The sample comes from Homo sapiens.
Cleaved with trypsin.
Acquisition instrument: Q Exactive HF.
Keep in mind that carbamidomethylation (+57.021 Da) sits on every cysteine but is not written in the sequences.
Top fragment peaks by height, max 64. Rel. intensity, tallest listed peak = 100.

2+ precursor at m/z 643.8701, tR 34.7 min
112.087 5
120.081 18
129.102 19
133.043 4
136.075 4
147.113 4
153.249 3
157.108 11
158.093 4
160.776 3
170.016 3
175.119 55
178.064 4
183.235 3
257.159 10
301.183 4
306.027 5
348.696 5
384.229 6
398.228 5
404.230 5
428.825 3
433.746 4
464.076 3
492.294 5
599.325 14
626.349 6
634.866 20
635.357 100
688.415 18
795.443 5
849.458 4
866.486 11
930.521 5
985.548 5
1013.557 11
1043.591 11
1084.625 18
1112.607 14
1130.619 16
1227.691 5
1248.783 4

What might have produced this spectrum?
{"RSINQPVAFVR": 0.99}

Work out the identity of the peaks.
175.119 (y1), 492.294 (y4), 688.415 (y6), 930.521 (y8), 1043.591 (y9), 1130.619 (y10), 599.325 (b5), 348.696 (b6^2+), 795.443 (b7), 398.228 (b7^2+), 866.486 (b8), 433.746 (b8^2+), 1013.557 (b9), 1112.607 (b10), 157.108 (y1-H2O), 158.093 (y1-NH3), 257.159 (y2-NH3), 404.230 (y3-NH3), 849.458 (b8-NH3), 1084.625 (a10), 634.866 (p-H2O^2+), 635.357 (p-NH3^2+), 112.087 (imm. R-NH3), 120.081 (imm. F)

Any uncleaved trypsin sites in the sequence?
Yes, 1: after R1.